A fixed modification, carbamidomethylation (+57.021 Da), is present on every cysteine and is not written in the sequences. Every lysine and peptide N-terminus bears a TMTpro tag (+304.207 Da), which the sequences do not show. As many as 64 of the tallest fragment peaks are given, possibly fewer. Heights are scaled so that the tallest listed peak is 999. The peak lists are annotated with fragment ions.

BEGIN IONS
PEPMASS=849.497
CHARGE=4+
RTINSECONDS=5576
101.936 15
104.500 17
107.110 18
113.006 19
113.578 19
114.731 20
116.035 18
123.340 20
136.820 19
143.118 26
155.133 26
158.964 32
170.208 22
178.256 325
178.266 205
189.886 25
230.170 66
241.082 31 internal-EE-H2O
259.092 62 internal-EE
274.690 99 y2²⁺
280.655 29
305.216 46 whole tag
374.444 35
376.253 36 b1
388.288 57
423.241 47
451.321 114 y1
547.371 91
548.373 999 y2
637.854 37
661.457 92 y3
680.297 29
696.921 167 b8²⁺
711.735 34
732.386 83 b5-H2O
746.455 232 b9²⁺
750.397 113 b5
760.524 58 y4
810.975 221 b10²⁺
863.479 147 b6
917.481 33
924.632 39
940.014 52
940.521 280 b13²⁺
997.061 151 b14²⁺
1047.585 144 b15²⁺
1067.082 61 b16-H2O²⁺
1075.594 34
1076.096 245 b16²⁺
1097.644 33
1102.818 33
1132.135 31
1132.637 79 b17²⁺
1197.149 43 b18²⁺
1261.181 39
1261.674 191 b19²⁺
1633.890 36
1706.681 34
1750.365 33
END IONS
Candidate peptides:
1) AGTESLPKVEGSDITGIEEIVIPK, high, 99%
Modified residues: only the fixed ones
Elemental formula: C133[13C]21H259N29[15N]6O48
Bond coverage: 17 of 23
Protein match: Small ribosomal subunit protein mS39 (Ptcd3, Q14C51)
Location: 39-62
Species: Mus musculus
Peptide ends: one end was not made by the enzyme

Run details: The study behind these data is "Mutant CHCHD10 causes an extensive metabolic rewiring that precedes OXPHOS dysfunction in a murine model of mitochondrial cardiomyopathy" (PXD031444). Taxon: Mus musculus. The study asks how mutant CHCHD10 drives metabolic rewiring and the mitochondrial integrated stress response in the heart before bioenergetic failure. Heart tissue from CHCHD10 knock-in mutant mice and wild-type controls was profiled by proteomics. Experimental condition: material: heart. The peptides result from digestion with trypsin. Mass spectrometer: Orbitrap Fusion Lumos. Fragmentation method: HCD.